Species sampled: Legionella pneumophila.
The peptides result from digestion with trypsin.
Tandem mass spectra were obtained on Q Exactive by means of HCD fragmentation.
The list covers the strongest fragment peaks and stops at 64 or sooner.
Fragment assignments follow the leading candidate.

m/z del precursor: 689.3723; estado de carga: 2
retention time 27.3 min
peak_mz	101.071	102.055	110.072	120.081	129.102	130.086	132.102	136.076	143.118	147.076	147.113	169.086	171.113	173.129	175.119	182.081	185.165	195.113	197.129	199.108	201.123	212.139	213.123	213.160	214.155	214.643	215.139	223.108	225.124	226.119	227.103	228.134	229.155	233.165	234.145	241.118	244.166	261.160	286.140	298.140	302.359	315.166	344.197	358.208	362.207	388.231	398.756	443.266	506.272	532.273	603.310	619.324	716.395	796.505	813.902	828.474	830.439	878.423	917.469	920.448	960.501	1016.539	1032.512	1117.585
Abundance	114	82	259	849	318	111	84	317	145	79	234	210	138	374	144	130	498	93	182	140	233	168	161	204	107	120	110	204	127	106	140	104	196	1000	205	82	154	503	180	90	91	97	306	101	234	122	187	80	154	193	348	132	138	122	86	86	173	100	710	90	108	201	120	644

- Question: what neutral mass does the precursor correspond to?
  M = (m/z − 1.00728) × 2 = 1376.730 Da.

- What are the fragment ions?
  147.113 -> y1 +K, 244.166 -> y2 +P, 358.208 -> y3 +N, 532.273 -> y5 +SS, 603.310 -> y6 +A, 716.395 -> y7 +I, 830.439 -> y8 +N, 917.469 -> y9 +S, 1016.539 -> y10 +V, 1117.585 -> y11 +T, 261.160 -> b2 +FI, 362.207 -> b3 +T, 129.102 -> y1-H2O, 130.086 -> y1-NH3, 344.197 -> b3-H2O, 443.266 -> b4-H2O, 233.165 -> a2, 173.129 -> int. TV-CO, 197.129 -> int. IT-H2O, 201.123 -> int. TV, 215.139 -> int. IT, 228.134 -> int. NI, 315.166 -> int. SNI, 120.081 -> imm. F

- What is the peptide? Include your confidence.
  {"FITVSNIASSNPK": "confident, 99%"}

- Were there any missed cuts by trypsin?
  No missed cleavages.

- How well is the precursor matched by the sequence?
  With a calculated m/z of 689.3723, the error comes to 0.0 ppm.

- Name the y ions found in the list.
  y1, y2, y3, y5, y6, y7, y8, y9, y10 and y11.

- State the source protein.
  Glycine--tRNA ligase beta subunit (JBJ86_16575, A0AAN5PL16), residues 212 to 224; it is shared, with other genes numbering 1.